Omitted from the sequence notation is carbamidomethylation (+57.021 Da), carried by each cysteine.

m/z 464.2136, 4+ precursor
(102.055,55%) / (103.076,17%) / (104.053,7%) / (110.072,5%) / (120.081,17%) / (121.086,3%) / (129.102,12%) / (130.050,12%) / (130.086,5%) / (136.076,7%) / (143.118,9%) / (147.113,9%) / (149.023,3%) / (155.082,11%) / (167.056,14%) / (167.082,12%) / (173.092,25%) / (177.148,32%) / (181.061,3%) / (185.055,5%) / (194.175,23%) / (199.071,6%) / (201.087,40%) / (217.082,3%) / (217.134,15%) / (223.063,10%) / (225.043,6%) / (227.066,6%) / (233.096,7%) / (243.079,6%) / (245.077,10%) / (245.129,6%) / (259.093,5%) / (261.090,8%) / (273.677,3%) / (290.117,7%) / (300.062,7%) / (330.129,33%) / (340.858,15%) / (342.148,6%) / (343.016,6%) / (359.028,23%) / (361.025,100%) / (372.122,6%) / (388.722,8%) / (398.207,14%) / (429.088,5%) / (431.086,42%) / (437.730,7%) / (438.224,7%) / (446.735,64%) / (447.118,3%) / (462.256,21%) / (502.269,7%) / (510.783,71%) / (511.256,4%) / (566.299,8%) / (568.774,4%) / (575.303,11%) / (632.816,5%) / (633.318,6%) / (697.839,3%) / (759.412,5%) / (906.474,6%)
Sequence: AEEMEDEPFTERSRK, 0.99
PTMs: none
Molecular formula: C76H120N22O30S
Calculated monoisotopic mass: 1852.8261 Da
Error: -0.5 ppm
Share of listed intensity explained: 40%
From protein: Thyroid hormone receptor-associated protein 3 (Thrap3, Q569Z6)
Residues whose order the peaks leave open: A1-E2, M4-E5, T10-E11, R12-R14
Fragment ions:
- 102.055: immonium E
- 104.053: immonium M
- 120.081: immonium F
- 121.086: immonium F+i
- 129.102: y1-H2O
- 130.086: y1-NH3
- 147.113: y1
- 173.092: a2
- 201.087: b2
- 273.677: y4(2+)
- 330.129: b3
- 340.858: y8(3+)
- 388.722: y6(2+)
- 462.256: y7(2+)
- 502.269: y8-NH3(2+)
- 510.783: y8(2+)
- 566.299: y9-H2O(2+)
- 575.303: y9(2+)
- 632.816: y10(2+)
- 633.318: y10(2+)+i
- 759.412: y6-NH3
- 906.474: y7-NH3

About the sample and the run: This one is from Mus musculus. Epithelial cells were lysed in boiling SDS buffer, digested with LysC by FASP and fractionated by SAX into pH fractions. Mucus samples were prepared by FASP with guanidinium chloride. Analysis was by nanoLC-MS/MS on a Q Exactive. Sample conditions: fraction: SAX fraction pH 3. Fragmentation: HCD.